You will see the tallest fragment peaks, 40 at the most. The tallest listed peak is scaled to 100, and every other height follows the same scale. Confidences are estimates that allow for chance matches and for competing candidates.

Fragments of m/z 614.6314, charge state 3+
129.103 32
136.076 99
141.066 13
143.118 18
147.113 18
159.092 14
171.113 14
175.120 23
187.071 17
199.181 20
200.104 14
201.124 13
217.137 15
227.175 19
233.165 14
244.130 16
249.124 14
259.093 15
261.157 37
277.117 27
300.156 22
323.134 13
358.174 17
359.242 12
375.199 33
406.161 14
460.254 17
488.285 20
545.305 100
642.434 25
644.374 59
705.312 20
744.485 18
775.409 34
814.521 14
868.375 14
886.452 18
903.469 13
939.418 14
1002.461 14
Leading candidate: ADLFEEYAQMVGLNNK
ID confidence: near certain
Chemical formula: C81H124N20O27S | Theoretical neutral mass: 1840.8665 Da | Backbone bonds with an ion: 12 of 15 | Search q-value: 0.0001 | Neutral mass: 1840.872 Da
Identified fragments:
545.305 y(5)
136.076 imm(Y)
644.374 y(6)
261.157 y(2)
775.409 y(7)
375.199 y(3)
129.103 y(1)-H2O
277.117 internal FE
300.156 b(3)
705.312 b(6)
488.285 y(4)
886.452 y(8)-NH3
147.113 y(1)
143.118 internal GL-CO
187.071 b(2)
358.174 y(3)-NH3
244.130 y(2)-NH3
259.093 internal EE
939.418 b(8)
171.113 internal GL
868.375 b(7)
249.124 internal FE-CO
200.104 internal AQ
406.161 internal FEE
903.469 y(8)

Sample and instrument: enzyme=trypsin. MS/MS fragmentation: HCD.